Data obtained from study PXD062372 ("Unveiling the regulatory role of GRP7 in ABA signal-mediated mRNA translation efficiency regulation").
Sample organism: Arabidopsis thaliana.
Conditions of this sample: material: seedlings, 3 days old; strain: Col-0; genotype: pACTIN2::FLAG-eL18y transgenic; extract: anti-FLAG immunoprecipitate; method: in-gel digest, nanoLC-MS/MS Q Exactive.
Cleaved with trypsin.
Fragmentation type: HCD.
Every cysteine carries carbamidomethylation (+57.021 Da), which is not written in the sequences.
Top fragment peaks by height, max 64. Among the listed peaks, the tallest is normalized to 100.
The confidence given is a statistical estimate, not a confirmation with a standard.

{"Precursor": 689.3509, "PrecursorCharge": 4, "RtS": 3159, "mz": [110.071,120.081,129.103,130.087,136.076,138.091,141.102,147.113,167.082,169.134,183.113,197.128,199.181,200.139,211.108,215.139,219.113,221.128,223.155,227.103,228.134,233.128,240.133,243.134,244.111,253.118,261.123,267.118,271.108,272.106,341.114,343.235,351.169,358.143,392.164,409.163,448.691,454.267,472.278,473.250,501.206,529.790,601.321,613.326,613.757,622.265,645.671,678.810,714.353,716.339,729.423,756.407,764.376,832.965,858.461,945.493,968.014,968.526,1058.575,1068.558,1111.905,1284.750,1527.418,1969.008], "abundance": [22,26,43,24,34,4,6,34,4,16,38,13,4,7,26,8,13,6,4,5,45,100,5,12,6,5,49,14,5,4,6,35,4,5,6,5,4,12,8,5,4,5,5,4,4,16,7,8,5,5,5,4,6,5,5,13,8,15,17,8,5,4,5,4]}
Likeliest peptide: INPYMSNPCHIE(me)LILSEKEEPVK (fairly confident, 85%); alternatively another sequence or form (doubtful, 15%)
Chemical formula: C122H196N30O38S2; Mass error: -0.8 ppm; Intensity explained: 45%; Backbone bonds with an ion: 13 of 22; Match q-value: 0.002
Identified fragments: 110.071 is imm. H | 129.103 is y1-H2O | 130.087 is y1-NH3 | 136.076 is imm. Y | 147.113 is y1 | 200.139 is a2 | 211.108 is b2-NH3 | 228.134 is b2 | 343.235 is y3 | 392.164 is internal PYM | 454.267 is y4-H2O | 472.278 is y4 | 473.250 is y8++ | 529.790 is y9++ | 601.321 is y5 | 613.326 is y15+++ | 729.423 is y6 | 764.376 is internal PCHIE(me)L | 858.461 is y7 | 945.493 is y8 | 968.014 is y16++ | 1058.575 is y9 | 1068.558 is y18++ | 1284.750 is y11